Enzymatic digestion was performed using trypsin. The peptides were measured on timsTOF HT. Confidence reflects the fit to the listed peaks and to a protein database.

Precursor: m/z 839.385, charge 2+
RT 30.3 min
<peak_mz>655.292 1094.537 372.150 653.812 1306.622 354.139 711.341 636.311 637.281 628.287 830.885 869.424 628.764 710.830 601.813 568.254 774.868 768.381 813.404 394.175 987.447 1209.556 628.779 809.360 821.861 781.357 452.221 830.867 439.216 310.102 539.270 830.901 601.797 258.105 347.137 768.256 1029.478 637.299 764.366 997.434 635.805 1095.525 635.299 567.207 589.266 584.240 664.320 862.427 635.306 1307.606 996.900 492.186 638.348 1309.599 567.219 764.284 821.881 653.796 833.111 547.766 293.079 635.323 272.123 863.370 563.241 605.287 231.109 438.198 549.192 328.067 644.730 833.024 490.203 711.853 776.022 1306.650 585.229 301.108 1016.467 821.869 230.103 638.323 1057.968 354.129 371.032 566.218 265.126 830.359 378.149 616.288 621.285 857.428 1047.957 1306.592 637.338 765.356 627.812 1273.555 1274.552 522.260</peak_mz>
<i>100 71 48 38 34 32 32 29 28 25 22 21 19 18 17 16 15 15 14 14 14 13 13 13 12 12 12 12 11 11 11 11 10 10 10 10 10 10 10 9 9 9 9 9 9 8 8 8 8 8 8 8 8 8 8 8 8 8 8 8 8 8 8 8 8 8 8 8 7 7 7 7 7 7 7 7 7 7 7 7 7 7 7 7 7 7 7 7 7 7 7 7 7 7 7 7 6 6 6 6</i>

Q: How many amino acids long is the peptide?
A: It contains 14 residues.

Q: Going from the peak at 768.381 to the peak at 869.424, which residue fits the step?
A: A difference of 101.043 is observed; it matches threonine (T), residue mass 101.048.

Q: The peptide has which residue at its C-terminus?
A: K = lysine.

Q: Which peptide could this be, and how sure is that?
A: EQNPDPQTISEYEK, probability 0.99

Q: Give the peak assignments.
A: 439.216: y3 | 568.254: y4 | 655.292: y5 | 768.381: y6 | 869.424: y7 | 1094.537: y9 | 547.766: y9++ | 1209.556: y10 | 605.287: y10++ | 1306.622: y11 | 653.812: y11++ | 710.830: y12++ | 774.868: y13++ | 258.105: b2 | 372.150: b3 | 584.240: b5 | 637.281: y5-H2O | 354.139: b3-H2O | 566.218: b5-H2O | 567.207: b5-NH3 | 830.867: prec-NH3++ | 438.198: internal PDPQ

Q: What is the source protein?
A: Uncharacterized protein (NEF87_004384, A0ABY6HX40), residues 88 to 101.